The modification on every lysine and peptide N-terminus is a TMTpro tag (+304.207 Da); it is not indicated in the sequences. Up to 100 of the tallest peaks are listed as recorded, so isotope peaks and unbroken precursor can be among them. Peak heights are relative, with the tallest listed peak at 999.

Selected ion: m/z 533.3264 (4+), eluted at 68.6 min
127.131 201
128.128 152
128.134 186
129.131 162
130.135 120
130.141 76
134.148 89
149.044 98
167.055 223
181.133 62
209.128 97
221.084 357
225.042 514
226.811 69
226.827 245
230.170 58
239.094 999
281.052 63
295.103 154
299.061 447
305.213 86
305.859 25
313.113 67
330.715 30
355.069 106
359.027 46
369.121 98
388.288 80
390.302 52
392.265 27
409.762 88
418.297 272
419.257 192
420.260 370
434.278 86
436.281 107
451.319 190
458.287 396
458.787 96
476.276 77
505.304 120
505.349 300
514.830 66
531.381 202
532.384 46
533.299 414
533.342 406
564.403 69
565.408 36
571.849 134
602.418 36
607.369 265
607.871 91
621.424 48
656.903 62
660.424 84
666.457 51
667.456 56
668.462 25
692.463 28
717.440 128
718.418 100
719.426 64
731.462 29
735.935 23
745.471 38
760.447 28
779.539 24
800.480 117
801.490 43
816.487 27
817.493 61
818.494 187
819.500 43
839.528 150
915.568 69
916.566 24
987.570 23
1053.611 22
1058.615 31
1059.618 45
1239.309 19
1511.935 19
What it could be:
#1 ILEGTVANLPPKGGR 99%
Mods: only the fixed ones | Calculated monoisotopic mass: 2129.2818 Da | Bonds covered: 10 of 14 | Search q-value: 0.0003 | Protein match: ATP-dependent Clp protease ATP-binding subunit ClpX (clpX, Q6MH12) | Organism: Bdellovibrio bacteriovorus | Neutral mass: 2129.276 Da
Annotated peaks: y5++ (409.762), y6 (915.568), y6++ (458.287), y6+++ (305.859), y7++ (514.830), y8++ (571.849), y9++ (607.369), y10++ (656.903), y12++ (735.935), b1 (418.297), b2 (531.381), b3 (660.424), b4 (717.440), b5 (818.494), b5-H2O (800.480), a1 (390.302), intact tag (305.213), tag reporter (127.131), tag reporter (128.128), tag reporter (128.134), tag reporter (129.131), tag reporter (130.135), tag reporter (130.141), tag reporter (134.148), y6++ iso1 (458.787), b2 iso1 (532.384), y9++ iso1 (607.871), b5-H2O iso1 (801.490), b5 iso1 (819.500), y6 iso1 (916.566)

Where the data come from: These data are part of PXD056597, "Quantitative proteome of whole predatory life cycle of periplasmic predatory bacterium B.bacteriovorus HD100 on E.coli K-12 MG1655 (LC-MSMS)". The sample was obtained from Bdellovibrio bacteriovorus HD100. The sample: strain: HD100 and K-12 MG1655; material: cell pellet; genotype: wild type; medium: Ca/HEPES buffer. Proteins were cut into peptides with trypsin. For these measurements the instrument was Orbitrap Fusion Lumos.